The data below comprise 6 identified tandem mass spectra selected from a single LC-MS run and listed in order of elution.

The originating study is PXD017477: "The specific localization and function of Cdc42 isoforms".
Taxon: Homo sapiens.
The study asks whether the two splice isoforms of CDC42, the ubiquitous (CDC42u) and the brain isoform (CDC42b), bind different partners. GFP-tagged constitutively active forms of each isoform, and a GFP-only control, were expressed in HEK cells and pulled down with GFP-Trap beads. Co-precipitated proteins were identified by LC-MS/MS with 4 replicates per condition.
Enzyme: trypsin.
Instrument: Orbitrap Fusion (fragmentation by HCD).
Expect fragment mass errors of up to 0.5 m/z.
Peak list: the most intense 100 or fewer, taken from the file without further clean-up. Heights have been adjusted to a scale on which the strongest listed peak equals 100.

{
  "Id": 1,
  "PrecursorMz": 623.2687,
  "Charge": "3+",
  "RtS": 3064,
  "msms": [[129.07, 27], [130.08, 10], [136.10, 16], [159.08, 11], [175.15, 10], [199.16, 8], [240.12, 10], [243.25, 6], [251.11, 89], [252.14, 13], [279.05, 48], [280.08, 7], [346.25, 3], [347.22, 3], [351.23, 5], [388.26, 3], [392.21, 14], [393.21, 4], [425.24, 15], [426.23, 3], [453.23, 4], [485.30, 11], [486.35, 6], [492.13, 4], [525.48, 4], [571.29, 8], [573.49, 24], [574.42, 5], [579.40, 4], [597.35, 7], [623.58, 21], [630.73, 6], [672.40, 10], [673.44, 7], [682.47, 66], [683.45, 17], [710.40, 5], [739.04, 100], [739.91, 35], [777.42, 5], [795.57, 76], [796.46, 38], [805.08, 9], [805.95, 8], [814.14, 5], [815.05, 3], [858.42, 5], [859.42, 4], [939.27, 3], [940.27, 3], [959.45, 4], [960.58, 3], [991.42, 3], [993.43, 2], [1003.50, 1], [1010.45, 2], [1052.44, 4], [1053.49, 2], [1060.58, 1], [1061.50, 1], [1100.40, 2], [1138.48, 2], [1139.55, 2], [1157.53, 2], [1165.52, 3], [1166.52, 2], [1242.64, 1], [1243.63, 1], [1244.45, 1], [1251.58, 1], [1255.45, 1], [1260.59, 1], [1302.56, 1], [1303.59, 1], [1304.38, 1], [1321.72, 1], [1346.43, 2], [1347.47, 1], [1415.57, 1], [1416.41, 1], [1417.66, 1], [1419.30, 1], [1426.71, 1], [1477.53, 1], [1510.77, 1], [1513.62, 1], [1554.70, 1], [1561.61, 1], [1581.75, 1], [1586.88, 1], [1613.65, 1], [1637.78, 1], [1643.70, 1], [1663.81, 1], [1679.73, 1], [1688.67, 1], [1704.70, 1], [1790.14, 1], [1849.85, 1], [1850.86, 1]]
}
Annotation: 739.04 y12²⁺ | 251.11 a2 | 795.57 y13²⁺ | 682.47 y11²⁺ | 279.05 b2 | 573.49 y9²⁺ | 136.10 imm. Y | 425.24 y3 | 392.21 b3 | 175.15 y1 | 597.35 y5 | 630.73 y10²⁺ | 393.21 b3+i | 426.23 y3+i | 1138.48 b9-H2O | 1346.43 y11-NH3 | 1347.47 y11-NH3+i | 1260.59 y10
Match: DYLLCDYNRDGDSYR (confidence 90%)

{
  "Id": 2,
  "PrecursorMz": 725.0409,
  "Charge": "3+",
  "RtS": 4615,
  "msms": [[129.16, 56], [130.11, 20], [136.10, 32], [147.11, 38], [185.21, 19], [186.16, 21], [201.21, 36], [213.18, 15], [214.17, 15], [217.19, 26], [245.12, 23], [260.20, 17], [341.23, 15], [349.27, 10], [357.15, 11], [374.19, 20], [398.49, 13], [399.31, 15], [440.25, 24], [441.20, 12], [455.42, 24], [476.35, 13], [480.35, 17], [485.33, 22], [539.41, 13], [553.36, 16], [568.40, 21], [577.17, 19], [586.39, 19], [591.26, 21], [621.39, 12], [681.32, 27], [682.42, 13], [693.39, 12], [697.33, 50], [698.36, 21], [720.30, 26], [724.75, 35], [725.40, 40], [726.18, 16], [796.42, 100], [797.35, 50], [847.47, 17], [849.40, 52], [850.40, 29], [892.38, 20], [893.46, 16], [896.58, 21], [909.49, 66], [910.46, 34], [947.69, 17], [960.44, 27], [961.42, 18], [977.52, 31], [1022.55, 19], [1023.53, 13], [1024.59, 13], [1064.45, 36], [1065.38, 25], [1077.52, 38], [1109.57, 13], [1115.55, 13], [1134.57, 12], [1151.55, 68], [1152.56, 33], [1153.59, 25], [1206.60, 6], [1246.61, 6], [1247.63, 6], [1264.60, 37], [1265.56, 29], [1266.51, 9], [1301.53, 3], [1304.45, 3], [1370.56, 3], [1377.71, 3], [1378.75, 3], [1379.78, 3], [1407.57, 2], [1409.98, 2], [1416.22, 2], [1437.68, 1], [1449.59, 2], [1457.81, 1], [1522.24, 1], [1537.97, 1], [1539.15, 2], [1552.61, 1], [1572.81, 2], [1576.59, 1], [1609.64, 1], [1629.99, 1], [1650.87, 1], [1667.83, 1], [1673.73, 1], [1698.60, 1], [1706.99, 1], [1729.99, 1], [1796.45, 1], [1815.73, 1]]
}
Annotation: 796.42 b7 | 1151.55 y10 | 909.49 b8 | 129.16 y1-H2O | 849.40 y7 | 697.33 b6 | 797.35 b7+i | 147.11 y1 | 1264.60 y11 | 201.21 a2 | 1064.45 y9 | 910.46 b8+i | 1152.56 y10+i | 977.52 y8 | 850.40 y7+i | 1265.56 y11+i | 960.44 y8-NH3 | 720.30 y6 | 1065.38 y9+i | 455.42 b8²⁺ | 591.26 y5 | 698.36 b6+i | 1022.55 b9 | 961.42 y8-NH3+i | 260.20 y2 | 1109.57 b10 | 476.35 y4 | 1023.53 b9+i | 357.15 b3 | 349.27 b6²⁺ | 1247.63 y11-NH3 | 1246.61 y11-H2O | 1377.71 y12 | 1378.75 y12+i
Match: DLKPENVLLSSQEEDCLIK (confidence 90%)

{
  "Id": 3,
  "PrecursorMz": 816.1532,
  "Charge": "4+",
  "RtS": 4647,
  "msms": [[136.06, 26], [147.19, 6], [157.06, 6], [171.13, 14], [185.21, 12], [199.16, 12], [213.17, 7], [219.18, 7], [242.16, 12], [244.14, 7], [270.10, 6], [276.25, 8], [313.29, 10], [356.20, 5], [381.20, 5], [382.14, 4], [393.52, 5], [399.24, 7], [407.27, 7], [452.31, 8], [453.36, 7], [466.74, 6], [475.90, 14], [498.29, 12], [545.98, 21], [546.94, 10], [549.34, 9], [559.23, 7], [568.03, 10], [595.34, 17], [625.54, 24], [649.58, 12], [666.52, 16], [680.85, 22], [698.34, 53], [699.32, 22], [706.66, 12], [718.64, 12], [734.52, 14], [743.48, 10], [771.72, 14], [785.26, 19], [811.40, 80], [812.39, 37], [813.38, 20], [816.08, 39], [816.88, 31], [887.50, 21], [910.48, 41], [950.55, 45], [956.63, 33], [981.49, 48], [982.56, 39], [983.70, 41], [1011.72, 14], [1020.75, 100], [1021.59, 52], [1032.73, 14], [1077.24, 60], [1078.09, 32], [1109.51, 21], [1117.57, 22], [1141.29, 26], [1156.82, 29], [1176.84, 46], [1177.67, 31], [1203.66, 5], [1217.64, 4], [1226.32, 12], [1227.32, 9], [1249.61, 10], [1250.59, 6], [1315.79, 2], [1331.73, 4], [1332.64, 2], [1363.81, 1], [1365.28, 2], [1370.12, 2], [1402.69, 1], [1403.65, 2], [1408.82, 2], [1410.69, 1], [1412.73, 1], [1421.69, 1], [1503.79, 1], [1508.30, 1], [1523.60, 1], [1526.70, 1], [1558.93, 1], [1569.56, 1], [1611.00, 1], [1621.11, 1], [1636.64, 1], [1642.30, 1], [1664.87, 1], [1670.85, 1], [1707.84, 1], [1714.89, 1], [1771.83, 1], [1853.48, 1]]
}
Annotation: 1020.75 b18²⁺ | 811.40 y7 | 1077.24 b19²⁺ | 698.34 y6 | 981.49 y9 | 1176.84 b21²⁺ | 950.55 b9 | 910.48 y8 | 812.39 y7+i | 956.63 b17²⁺ | 1156.82 y20²⁺ | 136.06 imm. Y | 1141.29 b20²⁺ | 699.32 y6+i | 680.85 b18³⁺ | 1117.57 b11-NH3 | 1109.51 y10 | 595.34 y5 | 475.90 b9²⁺ | 771.72 y20³⁺ | 734.52 b7 | 1011.72 b18-H2O²⁺ | 171.13 b2 | 718.64 b19³⁺ | 1226.32 b22²⁺ | 649.58 b12²⁺ | 568.03 b11²⁺ | 549.34 b5 | 276.25 y2 | 407.27 y3 | 147.19 y1 | 1410.69 b13
Match: LGLHQQGSEPSYLDRTEQLQAVLCSTMEK (confidence 90%)

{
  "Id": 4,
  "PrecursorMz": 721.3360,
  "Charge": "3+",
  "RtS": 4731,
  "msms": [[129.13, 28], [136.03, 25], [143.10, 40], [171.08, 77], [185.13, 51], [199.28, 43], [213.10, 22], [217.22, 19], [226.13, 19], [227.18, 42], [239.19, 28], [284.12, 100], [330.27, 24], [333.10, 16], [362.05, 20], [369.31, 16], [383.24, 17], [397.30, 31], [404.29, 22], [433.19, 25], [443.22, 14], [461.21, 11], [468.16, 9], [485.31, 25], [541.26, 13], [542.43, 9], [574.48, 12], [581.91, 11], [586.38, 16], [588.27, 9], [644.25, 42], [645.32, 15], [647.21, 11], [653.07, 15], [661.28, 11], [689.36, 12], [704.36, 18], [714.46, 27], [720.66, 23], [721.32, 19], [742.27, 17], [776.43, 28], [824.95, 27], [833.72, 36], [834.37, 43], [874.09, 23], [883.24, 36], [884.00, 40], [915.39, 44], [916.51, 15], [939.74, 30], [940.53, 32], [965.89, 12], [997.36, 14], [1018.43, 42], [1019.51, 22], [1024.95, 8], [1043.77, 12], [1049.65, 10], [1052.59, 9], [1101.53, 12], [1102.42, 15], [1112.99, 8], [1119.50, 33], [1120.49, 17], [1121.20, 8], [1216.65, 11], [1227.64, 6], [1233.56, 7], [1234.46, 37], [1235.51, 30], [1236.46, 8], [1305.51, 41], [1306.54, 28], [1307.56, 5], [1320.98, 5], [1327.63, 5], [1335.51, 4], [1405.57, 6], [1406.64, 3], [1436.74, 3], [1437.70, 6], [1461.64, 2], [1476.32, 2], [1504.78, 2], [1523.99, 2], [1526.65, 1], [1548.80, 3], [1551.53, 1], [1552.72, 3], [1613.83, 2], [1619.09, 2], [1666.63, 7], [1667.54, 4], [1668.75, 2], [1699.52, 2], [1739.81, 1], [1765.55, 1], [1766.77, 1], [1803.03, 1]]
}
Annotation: 284.12 b3 | 171.08 b2 | 915.39 y9 | 199.28 b4²⁺ | 1018.43 y10 | 644.25 y6 | 1305.51 y13 | 143.10 a2 | 1234.46 y12 | 883.24 y17²⁺ | 833.72 y16²⁺ | 1119.50 y11 | 397.30 b4 | 939.74 y18²⁺ | 1235.51 y12+i | 776.43 y15²⁺ | 1306.54 y13+i | 129.13 y1-H2O | 824.95 y16-H2O²⁺ | 404.29 y4 | 1019.51 y10+i | 1120.49 y11+i | 333.10 y3 | 916.51 y9+i | 1102.42 y11-NH3 | 653.07 b13²⁺ or y13²⁺ | 645.32 y6+i | 541.26 y5 | 1666.63 y16 | 1405.57 b14 | 1667.54 y16+i | 1436.74 y14 | 1406.64 b14+i | 1551.53 y15
Match: VAILVDDMADTCGTICHAADK (confidence 90%)

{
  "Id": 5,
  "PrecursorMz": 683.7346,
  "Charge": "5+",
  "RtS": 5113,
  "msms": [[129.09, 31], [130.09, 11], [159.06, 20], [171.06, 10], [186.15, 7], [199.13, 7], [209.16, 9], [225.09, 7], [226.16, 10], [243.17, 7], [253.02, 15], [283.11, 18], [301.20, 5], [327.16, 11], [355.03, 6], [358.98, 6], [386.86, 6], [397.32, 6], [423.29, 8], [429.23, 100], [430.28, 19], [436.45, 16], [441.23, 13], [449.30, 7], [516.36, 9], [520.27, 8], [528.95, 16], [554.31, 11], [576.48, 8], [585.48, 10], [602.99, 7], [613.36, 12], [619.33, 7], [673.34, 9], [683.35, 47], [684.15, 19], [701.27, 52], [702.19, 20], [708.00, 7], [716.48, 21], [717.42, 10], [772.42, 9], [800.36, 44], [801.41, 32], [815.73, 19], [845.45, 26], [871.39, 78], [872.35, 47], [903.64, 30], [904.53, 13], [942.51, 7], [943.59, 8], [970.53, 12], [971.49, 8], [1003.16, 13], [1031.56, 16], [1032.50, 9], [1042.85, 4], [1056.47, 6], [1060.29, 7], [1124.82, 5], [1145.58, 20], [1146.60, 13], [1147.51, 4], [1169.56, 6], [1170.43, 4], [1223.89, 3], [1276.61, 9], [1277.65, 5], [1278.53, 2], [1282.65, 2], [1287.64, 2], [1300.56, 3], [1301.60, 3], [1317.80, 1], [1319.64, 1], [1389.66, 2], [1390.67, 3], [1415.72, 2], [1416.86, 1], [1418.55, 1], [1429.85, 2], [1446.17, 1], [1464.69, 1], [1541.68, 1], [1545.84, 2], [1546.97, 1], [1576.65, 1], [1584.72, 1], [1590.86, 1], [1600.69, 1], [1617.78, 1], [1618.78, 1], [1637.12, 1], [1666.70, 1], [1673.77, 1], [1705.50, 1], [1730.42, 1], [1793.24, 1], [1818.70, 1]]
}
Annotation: 429.23 y4 | 871.39 b8 | 701.27 b6 | 872.35 b8+i | 800.36 b7 | 129.09 y1-H2O | 845.45 y8 | 716.48 y7 | 702.19 b6+i | 1145.58 y10 | 159.06 imm. W | 815.73 y22³⁺ | 430.28 y4+i | 436.45 b8²⁺ | 1031.56 y9 | 253.02 b2 | 1003.16 y18²⁺ | 1146.60 y10+i | 970.53 b9 | 613.36 y6 | 554.31 b5 | 717.42 y7+i | 772.42 a7 | 516.36 y9²⁺ | 1032.50 y9+i | 1276.61 y11 | 673.34 a6 | 423.29 y8²⁺ | 971.49 b9+i | 225.09 a2 | 1060.29 y19²⁺ | 942.51 a9 | 358.98 y7²⁺ | 1277.65 y11+i | 1389.66 y12
Match: DHPFGFVAVPTKNPDGTMNLMNWECAIPGKK (confidence 90%)

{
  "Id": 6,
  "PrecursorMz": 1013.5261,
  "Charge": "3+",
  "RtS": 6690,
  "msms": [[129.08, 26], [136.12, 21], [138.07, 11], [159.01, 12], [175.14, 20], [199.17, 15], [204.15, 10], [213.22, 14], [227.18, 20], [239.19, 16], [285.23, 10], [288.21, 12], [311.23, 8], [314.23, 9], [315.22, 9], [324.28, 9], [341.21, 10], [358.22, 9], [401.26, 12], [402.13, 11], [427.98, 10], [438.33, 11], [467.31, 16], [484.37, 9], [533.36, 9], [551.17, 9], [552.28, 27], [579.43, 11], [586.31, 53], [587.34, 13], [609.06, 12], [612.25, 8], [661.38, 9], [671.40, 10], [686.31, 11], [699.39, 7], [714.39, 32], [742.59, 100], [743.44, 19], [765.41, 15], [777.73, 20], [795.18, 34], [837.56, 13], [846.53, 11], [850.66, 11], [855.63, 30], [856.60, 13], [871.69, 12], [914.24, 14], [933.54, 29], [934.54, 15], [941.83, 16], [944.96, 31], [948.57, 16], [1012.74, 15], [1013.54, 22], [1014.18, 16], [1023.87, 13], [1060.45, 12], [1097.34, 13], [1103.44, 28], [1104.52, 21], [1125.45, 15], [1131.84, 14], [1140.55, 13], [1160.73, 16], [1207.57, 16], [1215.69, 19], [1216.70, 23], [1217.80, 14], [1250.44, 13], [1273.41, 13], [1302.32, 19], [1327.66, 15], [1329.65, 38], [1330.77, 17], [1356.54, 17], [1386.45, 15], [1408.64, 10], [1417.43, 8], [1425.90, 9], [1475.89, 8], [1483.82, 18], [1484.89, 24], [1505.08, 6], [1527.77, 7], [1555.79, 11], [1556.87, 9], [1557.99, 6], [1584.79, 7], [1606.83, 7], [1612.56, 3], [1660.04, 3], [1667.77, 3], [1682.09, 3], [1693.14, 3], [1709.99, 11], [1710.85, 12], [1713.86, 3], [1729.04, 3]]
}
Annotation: 742.59 y14²⁺ | 1329.65 b11 | 855.63 y16²⁺ | 933.54 y8 | 1103.44 b9 | 552.28 b9²⁺ or y10²⁺ | 1216.70 b10 | 1104.52 b9+i | 175.14 y1 | 1483.82 y14 | 1330.77 b11+i | 467.31 y8²⁺ | 1160.73 y11 | 934.54 y8+i | 1217.80 b10+i | 213.22 y3²⁺ or b2 | 1710.85 y16+i | 609.06 b10²⁺ | 159.01 imm. W | 1709.99 y16 | 1555.79 b13 | 1556.87 b13+i | 1527.77 a13
Match: DPVRDFPFELIPEPPEGGLPGPWALHR (confidence 90%)